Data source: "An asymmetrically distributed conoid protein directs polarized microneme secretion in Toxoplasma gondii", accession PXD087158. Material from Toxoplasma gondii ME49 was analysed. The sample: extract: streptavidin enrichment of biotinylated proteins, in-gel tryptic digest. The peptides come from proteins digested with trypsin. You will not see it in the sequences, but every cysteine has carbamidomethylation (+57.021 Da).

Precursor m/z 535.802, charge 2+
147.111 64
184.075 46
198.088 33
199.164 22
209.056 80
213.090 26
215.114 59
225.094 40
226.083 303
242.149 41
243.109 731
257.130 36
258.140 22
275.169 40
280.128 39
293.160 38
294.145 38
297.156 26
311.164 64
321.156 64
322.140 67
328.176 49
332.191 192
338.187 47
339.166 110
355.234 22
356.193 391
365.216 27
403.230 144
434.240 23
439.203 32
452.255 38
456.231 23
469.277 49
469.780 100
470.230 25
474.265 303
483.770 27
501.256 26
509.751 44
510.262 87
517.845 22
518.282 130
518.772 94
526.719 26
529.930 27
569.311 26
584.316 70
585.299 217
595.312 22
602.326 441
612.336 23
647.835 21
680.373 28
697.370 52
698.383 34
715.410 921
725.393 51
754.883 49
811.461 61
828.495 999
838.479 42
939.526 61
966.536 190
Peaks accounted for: 828.50: y8 | 715.41: y7 | 243.11: b2 | 602.33: y6 | 356.19: b3 | 226.08: b2-NH3 | 474.27: y5 | 585.30: y6-NH3 | 332.19: y3 | 403.23: y4 | 339.17: b3-NH3 | 147.11: y1 | 811.46: y8-NH3 | 939.53: y9-NH3 | 215.11: a2 | 469.28: b4 | 242.15: internal QL | 275.17: y2 | 452.26: b4-NH3 | 698.38: y7-NH3 | 355.23: internal QLL
Possible peptides:
1. NQLLQAAGQK	almost certain, 99%
Molecular formula: C45H79N15O15; Intensity explained: 72%; Backbone bonds with an ion: 8 of 9; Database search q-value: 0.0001; Protein match: Splicing factor Cactin (TGME49_244380, S8GPP8); Protein positions: 87-96; Protein's organism: Toxoplasma gondii; Order not fixed by the main ion series: N1-Q2